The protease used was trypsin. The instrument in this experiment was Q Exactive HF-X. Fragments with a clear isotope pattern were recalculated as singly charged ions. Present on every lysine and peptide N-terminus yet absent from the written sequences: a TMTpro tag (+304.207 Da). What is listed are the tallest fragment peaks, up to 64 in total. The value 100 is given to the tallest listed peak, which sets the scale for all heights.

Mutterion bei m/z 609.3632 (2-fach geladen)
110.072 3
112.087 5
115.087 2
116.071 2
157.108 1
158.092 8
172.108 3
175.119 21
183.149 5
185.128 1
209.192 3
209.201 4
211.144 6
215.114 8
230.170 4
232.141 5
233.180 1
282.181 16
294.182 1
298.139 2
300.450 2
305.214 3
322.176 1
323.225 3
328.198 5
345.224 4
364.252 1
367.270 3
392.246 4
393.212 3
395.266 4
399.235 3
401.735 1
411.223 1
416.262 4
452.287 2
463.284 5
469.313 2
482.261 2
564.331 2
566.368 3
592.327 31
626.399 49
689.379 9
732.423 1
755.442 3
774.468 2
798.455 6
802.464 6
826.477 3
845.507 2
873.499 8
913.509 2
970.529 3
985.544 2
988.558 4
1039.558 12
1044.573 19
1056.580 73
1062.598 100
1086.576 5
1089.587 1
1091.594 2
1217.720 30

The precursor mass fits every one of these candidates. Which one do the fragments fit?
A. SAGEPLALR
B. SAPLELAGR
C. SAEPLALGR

SAEPLALGR, listed as C.

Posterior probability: 0.99
Marked peaks: imm(R-17) (112.087), y1-18 (157.108), y1-17 (158.092), y1 (175.119), y2-17 (215.114), y2 (232.141), int. PLA (282.181), int. AEP (298.139), intact tag (305.214), y3-17 (328.198), y3 (345.224), a1 (364.252), b1 (392.246), int. PLAL (395.266), y4-17 (399.235), int. AEPL (411.223), y4 (416.262), int. PLALG (452.287), b2 (463.284), a3 (564.331), b3 (592.327), y6 (626.399), b4 (689.379), y7 (755.442), a5 (774.468), b5 (802.464), y8 (826.477), a6 (845.507), b6 (873.499), parent (1217.720)